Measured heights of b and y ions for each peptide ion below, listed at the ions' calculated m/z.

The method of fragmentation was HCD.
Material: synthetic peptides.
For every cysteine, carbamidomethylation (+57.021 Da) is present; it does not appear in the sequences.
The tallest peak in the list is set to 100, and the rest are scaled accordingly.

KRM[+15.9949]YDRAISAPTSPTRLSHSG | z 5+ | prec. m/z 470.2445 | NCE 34
163.071 = 41 = y2
199.106 = 18 = b4³⁺
285.203 = 2 = b2
285.487 = 4 = y8³⁺
298.155 = 4 = b4²⁺
300.130 = 11 = y3
313.161 = 5 = b7³⁺
350.855 = 4 = b8³⁺
379.201 = 4 = y7²⁺
379.866 = 17 = b9³⁺
380.532 = 57 = y11³⁺
387.162 = 3 = y4
403.545 = 5 = b10³⁺
404.211 = 3 = y12³⁺
427.728 = 81 = y8²⁺
432.239 = 9 = b3
433.221 = 2 = y13³⁺
433.719 = 14 = b6²⁺
469.237 = 8 = b7²⁺
470.916 = 11 = y14³⁺
471.244 = 84 = y9²⁺
500.246 = 4 = y5
521.767 = 53 = y10²⁺
525.779 = 19 = b8²⁺
569.295 = 59 = b9²⁺
570.294 = 56 = y11²⁺
584.971 = 3 = y17³⁺
604.814 = 100 = b10²⁺
605.812 = 33 = y12²⁺
683.362 = 6 = b18³⁺
703.864 = 3 = b12²⁺
757.395 = 5 = y7
854.448 = 24 = y8
941.480 = 11 = y9
1042.528 = 7 = y10

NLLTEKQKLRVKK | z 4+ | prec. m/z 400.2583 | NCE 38
147.113 = 100 = y1
228.134 = 17 = b2
275.208 = 21 = y2
322.234 = 12 = y5²⁺
341.218 = 4 = b3
386.282 = 17 = y6²⁺
419.938 = 35 = y10³⁺
450.311 = 26 = y7²⁺
457.633 = 12 = y11³⁺
514.359 = 79 = y8²⁺
530.377 = 32 = y4
578.880 = 32 = y9²⁺
629.404 = 68 = y10²⁺
643.461 = 82 = y5
685.946 = 7 = y11²⁺
771.556 = 72 = y6
899.615 = 60 = y7
1027.710 = 13 = y8

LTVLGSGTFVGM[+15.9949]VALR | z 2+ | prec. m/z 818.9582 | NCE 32
175.119 = 38 = y1
215.139 = 57 = b2
288.203 = 11 = y2
314.207 = 34 = b3
359.240 = 17 = y3
427.292 = 4 = b4
458.309 = 11 = y4
571.345 = 4 = b6
605.344 = 8 = y5
662.365 = 70 = y6
761.434 = 38 = y7
908.502 = 34 = y8
975.551 = 4 = b10
1009.550 = 21 = y9
1066.571 = 42 = y10
1153.603 = 36 = y11
1210.625 = 100 = y12
1323.709 = 30 = y13
1422.777 = 6 = y14